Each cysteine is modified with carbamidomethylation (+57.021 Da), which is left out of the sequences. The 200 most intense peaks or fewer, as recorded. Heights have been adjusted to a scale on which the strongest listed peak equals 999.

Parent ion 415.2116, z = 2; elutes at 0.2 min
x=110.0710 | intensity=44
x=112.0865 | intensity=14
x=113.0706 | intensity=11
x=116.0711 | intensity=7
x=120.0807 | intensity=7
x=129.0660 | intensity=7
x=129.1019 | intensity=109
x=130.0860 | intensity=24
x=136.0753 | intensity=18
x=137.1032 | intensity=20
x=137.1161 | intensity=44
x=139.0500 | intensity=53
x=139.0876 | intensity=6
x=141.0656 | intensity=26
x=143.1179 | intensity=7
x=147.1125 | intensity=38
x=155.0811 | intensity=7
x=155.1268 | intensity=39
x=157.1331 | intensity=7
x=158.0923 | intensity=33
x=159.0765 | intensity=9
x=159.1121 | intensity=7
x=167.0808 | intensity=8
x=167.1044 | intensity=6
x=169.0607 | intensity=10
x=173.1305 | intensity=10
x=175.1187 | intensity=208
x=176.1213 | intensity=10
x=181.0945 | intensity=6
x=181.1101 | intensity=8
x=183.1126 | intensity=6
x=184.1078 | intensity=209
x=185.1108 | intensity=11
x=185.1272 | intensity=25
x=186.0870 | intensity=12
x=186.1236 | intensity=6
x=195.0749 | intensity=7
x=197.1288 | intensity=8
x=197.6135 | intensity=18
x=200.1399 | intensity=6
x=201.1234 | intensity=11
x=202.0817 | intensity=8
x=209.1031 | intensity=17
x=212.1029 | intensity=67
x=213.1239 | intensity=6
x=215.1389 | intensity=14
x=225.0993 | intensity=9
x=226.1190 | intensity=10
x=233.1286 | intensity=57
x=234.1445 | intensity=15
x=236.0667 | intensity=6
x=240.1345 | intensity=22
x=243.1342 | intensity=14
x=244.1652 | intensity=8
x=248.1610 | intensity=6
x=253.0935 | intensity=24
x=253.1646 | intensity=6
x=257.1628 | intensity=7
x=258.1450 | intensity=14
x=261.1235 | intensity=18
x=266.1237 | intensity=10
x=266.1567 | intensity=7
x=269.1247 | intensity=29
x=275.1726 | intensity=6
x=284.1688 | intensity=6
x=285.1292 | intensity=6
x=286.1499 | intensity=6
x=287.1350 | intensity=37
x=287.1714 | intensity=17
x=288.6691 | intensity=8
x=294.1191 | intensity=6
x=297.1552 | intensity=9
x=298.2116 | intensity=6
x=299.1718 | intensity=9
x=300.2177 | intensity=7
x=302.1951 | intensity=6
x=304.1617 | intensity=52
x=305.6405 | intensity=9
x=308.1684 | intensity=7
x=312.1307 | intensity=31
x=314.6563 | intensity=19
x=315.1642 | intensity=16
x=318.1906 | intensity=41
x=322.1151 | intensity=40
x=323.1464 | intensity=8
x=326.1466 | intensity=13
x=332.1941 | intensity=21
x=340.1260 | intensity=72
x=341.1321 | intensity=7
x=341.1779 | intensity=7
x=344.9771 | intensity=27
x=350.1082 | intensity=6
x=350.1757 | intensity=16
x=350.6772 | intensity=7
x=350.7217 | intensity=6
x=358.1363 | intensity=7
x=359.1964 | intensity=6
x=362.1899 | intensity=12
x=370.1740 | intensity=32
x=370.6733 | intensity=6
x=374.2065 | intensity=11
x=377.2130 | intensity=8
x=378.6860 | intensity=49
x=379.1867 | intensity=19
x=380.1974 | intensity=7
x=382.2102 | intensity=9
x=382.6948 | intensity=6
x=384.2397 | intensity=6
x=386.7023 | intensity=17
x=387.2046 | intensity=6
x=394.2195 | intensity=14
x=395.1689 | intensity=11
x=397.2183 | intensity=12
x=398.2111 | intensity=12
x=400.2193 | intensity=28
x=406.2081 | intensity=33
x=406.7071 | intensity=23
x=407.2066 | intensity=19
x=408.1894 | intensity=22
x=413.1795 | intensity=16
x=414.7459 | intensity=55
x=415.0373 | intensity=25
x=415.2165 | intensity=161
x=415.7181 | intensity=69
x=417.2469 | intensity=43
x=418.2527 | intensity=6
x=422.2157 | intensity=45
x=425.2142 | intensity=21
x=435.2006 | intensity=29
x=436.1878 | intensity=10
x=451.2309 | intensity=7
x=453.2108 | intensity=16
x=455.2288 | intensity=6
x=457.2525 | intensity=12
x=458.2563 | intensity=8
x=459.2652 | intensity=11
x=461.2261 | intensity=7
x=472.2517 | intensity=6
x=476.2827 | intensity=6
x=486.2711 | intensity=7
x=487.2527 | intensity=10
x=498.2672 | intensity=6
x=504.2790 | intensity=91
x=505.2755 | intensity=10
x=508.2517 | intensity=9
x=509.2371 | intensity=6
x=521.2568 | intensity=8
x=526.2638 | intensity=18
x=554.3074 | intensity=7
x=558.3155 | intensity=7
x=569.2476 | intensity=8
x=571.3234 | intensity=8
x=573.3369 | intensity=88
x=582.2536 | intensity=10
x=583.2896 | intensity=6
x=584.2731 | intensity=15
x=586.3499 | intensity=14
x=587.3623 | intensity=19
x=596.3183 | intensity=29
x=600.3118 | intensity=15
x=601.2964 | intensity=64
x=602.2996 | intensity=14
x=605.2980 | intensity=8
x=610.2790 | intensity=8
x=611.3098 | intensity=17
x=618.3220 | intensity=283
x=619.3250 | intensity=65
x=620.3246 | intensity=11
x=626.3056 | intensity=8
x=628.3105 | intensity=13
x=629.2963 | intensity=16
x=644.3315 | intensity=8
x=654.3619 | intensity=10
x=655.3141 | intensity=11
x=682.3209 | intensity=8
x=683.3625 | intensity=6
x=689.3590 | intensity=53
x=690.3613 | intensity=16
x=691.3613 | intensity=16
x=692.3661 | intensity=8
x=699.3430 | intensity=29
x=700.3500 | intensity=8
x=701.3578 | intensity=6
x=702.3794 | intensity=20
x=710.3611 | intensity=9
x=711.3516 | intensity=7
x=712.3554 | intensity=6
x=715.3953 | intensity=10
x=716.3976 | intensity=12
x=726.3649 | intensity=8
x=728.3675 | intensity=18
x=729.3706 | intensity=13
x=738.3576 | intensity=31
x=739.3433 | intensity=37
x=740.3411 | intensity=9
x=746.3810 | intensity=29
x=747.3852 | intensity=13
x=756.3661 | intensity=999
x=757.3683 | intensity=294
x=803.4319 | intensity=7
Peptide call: (+26)-NASNLER
Certainty: 50%
Close rivals: (+26)-NANSLER, probability 40%
Two adjacent residues could be the other way round.
Measured neutral mass: 828.409 Da
Ions assigned (best match): 175.1187 is y1, 304.1617 is y2, 417.2469 is y3, 618.3220 is y5, 689.3590 is y6, 141.0656 is b1, 212.1029 is b2, 413.1795 is b4, 526.2638 is b5, 158.0923 is y1-NH3, 286.1499 is y2-H2O, 287.1350 is y2-NH3, 400.2193 is y3-NH3, 600.3118 is y5-H2O, 601.2964 is y5-NH3, 195.0749 is b2-NH3, 395.1689 is b4-H2O, 508.2517 is b5-H2O, 509.2371 is b5-NH3, 113.0706 is a1, 184.1078 is a2, 498.2672 is a5, 406.2081 is parent-H2O²⁺, 297.1552 is internal SNL-H2O, 315.1642 is internal SNL, 112.0865 is imm R-NH3, 176.1213 is y1 iso1, 185.1108 is a2 iso1, 406.7071 is parent-H2O²⁺ iso1, 407.2066 is parent-H2O²⁺ iso2, 418.2527 is y3 iso1, 602.2996 is y5-NH3 iso1, 619.3250 is y5 iso1, 620.3246 is y5 iso2, 690.3613 is y6 iso1

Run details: The sample is from Homo sapiens. Recorded for this sample: strain: PC-3; material: cells; extract: streptavidin pull-down of APEX-biotinylated proteins; silac mix: light empty-vector APEX control and heavy APEX-G3BP1. The sample was digested using trypsin. Instrument = Orbitrap Fusion Lumos; fragmentation = HCD.